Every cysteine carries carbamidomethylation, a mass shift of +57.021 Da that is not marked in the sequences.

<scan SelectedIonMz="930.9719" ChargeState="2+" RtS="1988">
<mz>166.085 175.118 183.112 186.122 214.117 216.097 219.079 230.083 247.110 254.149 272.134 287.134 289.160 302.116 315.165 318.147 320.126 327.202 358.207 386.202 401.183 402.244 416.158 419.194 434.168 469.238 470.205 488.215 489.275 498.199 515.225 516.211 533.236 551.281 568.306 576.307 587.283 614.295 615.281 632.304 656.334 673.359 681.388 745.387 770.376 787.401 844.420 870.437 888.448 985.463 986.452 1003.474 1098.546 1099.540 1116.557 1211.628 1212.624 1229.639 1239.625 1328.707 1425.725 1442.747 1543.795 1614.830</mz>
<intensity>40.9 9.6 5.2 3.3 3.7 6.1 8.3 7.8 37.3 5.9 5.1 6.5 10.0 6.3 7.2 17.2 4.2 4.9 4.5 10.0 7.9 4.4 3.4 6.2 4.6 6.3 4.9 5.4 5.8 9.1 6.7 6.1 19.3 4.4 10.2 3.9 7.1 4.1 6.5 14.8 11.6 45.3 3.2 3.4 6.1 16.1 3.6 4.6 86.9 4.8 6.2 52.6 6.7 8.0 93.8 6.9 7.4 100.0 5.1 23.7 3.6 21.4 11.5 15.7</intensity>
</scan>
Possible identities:
1. VM(ox)ATNVILDTNPSSINR: almost certain
Chemical formula: C77H133N23O28S
Theoretical neutral mass: 1859.9411 Da
Precursor error: -6.4 ppm
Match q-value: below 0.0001
Protein: Glycine cleavage H-protein (Fjoh_4452, A5FBF7)
Species: Flavobacterium johnsoniae
Neutral mass: 1859.929 Da
Peak annotations: y11 at 1229.639 | y10 at 1116.557 | y8 at 888.448 | y9 at 1003.474 | y6 at 673.359 | b2 at 247.110 | y12 at 1328.707 | y13 at 1442.747 | b5 at 533.236 | b3 at 318.147 | y7 at 787.401 | y15 at 1614.830 | b6 at 632.304 | y6-NH3 at 656.334 | y14 at 1543.795 | b6-CH4SO at 568.306 | int. ATNV at 386.202 | y2 at 289.160 | y1 at 175.118 | int. M(ox)A at 219.079 | y10-NH3 at 1099.540 | b4-H2O at 401.183 | y11-NH3 at 1212.624 | int. TNV at 315.165 | y11-H2O at 1211.628 | y10-H2O at 1098.546 | b5-H2O at 515.225 | b6-NH3 at 615.281 | int. ATN at 287.134 | b5-CH4SO at 469.238 | int. M(ox)AT-H2O at 302.116 | y9-NH3 at 986.452 | b4 at 419.194 | int. TN at 216.097 | y7-NH3 at 770.376 | b5-NH3 at 516.211 | b3-CH4SO at 254.149 | y4 at 489.275 | b2-CH4SO at 183.112 | y2-NH3 at 272.134 | int. NVI at 327.202 | y9-H2O at 985.463 | int. M(ox)ATN at 434.168 | y8-H2O at 870.437 | y3 at 402.244 | int. M(ox)AT at 320.126 | b6-H2O at 614.295 | y5 at 576.307 | int. NV at 214.117 | y13-NH3 at 1425.725 | b7 at 745.387 | int. NV-CO at 186.122 | b7-CH4SO at 681.388

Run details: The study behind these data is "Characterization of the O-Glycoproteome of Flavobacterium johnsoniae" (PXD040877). Biological source: Flavobacterium johnsoniae UW101. Sample details: strain: UW101; material: soluble fraction; extract: SDS-PAGE gel bands, trypsin digest. The proteins underwent trypsin digestion. These spectra were measured on Orbitrap Fusion Lumos.